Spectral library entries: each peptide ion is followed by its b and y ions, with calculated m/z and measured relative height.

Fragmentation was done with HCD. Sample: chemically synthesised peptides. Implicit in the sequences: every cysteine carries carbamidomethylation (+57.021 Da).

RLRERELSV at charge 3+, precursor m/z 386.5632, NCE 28
118.086 100 y(1)+
205.118 86 y(2)+
213.650 21 b(3)++
270.192 7 b(2)+
278.172 29 b(4)++
356.222 39 b(5)++
420.744 18 b(6)++
444.749 7 y(7)++
477.286 39 b(7)++
501.291 32 y(8)++
520.802 25 b(8)++
603.346 18 y(5)+
732.389 14 y(6)+

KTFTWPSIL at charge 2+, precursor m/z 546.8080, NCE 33
132.102 77 y(1)+
230.150 6 b(2)+
245.186 31 y(2)+
332.676 6 b(5)++
429.271 35 y(4)+
478.266 17 b(4)+
615.350 10 y(5)+
664.345 100 b(5)+
848.430 86 b(7)+
961.514 40 b(8)+

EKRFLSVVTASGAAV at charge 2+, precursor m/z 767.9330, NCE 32
118.086 22 y(1)+
189.123 78 y(2)+
404.214 17 y(5)+
414.246 8 b(3)+
430.753 10 b(7)++
480.287 32 b(8)++
530.811 31 b(9)++
566.330 53 b(10)++
576.299 16 y(7)+
609.846 28 b(11)++
638.356 78 b(12)++
673.875 66 b(13)++
709.394 33 b(14)++
761.430 12 b(6)+
860.499 35 b(7)+
959.567 100 b(8)+
1060.615 35 b(9)+
1131.652 48 b(10)+
1218.684 21 b(11)+
1275.706 25 b(12)+
1346.743 30 b(13)+